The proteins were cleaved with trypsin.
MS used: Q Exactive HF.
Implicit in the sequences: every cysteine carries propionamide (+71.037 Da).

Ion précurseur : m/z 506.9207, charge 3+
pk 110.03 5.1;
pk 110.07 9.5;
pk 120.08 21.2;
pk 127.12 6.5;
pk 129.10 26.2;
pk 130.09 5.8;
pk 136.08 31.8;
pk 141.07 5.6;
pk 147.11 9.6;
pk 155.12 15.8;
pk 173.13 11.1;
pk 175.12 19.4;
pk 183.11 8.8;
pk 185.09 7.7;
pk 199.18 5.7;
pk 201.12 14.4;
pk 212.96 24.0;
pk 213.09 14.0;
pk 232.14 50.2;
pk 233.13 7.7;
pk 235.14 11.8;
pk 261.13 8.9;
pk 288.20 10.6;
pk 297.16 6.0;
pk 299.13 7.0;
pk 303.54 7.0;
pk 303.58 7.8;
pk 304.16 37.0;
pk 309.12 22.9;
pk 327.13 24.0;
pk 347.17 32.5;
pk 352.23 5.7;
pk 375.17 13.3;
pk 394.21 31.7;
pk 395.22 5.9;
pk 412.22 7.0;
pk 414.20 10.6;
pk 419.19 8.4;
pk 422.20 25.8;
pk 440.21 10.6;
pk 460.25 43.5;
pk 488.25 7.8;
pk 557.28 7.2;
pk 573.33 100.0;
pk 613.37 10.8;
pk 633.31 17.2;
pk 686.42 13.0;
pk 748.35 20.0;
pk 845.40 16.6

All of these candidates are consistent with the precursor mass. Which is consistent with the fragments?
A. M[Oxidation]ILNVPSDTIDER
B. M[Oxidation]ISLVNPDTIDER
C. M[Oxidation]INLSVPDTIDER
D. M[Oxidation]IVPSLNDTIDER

Option: C; peptide: M[Oxidation]INLSVPDTIDER. Matched fragment ions of the b and y series: 7 for A, 7 for B, 9 for C and 7 for D.

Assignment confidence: confident, 99%
Ion assignments:
ion	m/z
y2	304.16
y6	748.35
y1	175.12
y5	633.31
y7	845.40
b3	375.17
y7-H2O^2+	414.20
b2	261.13
y3	419.19
b4	488.25
a2	233.13
b5-H2O	557.28